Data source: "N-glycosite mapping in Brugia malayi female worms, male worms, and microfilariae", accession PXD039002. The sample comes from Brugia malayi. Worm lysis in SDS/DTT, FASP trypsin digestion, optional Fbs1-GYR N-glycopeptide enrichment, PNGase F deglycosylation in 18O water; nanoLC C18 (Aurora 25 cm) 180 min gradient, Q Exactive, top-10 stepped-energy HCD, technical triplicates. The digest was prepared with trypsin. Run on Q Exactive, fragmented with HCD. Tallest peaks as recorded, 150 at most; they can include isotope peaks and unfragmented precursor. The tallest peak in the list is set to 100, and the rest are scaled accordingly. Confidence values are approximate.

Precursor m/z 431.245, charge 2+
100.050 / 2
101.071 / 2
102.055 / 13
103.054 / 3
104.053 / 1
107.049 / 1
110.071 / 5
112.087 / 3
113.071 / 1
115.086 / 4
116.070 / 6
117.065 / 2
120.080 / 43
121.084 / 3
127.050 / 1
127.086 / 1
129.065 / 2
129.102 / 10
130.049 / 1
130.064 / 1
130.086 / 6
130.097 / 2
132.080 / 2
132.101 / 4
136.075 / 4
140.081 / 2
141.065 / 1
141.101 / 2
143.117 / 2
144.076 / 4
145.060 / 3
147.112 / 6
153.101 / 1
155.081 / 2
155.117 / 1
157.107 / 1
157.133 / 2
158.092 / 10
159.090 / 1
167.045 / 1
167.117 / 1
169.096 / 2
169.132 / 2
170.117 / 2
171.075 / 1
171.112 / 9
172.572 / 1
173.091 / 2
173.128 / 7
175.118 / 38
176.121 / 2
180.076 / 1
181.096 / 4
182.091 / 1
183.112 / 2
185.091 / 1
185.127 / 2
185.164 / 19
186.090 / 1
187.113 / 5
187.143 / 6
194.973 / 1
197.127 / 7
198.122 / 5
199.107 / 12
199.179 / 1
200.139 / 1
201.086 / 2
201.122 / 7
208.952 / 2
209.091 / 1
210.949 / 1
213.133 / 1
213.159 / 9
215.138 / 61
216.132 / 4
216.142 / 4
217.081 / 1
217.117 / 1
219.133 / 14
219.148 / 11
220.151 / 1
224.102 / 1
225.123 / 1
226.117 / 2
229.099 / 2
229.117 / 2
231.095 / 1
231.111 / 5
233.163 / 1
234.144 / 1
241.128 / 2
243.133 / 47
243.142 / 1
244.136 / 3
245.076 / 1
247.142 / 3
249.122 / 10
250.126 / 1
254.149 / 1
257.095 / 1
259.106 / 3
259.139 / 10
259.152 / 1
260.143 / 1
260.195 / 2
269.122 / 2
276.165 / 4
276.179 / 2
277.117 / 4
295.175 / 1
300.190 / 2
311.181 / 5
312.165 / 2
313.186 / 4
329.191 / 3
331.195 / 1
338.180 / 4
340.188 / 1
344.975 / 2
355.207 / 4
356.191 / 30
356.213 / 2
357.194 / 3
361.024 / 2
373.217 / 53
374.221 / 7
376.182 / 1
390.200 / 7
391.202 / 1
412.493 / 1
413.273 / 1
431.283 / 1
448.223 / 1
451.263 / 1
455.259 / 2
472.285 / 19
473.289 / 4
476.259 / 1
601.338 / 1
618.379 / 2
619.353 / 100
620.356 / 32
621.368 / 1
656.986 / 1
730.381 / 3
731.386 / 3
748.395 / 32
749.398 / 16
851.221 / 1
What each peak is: 102.055 = E immonium | 112.087 = R-17 immonium | 120.080 = F immonium | 121.084 = F immonium 13C | 157.107 = y1-18 | 158.092 = y1-17 | 169.132 = internal VP-28 | 171.112 = internal PT-28 | 175.118 = y1 | 176.121 = y1 13C | 181.096 = internal PT-18 | 197.127 = internal VP | 199.107 = internal PT | 215.138 = a2 | 216.142 = a2 13C | 219.148 = internal FV-28 | 220.151 = internal FV-28 13C | 225.123 = b2-18 | 243.133 = b2 | 244.136 = b2 13C | 247.142 = internal FV | 249.122 = internal EF-28 | 250.126 = internal EF-28 13C | 259.106 = internal EF-18 | 259.139 = y2-17 | 260.143 = y2-17 13C | 276.165 = y2 | 277.117 = internal EF | 355.207 = y3-18 | 356.191 = y3-17 | 356.213 = y3-18 13C | 357.194 = y3-17 13C | 373.217 = y3 | 374.221 = y3 13C | 376.182 = internal EFV | 390.200 = b3 | 391.202 = b3 13C | 455.259 = y4-17 | 472.285 = y4 | 473.289 = y4 13C | 601.338 = y5-18 | 619.353 = y5 | 620.356 = y5 13C | 730.381 = y6-18 | 748.395 = y6 | 749.398 = y6 13C
Rank 1: IEFVPTR, probability 99%
Formula: C40H64N10O11; Theoretical neutral mass: 860.4756 Da; Explained intensity: 70%; Bond coverage: 6 of 6; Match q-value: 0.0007; Observed mass: 860.475 Da; Residues the ladder does not order: none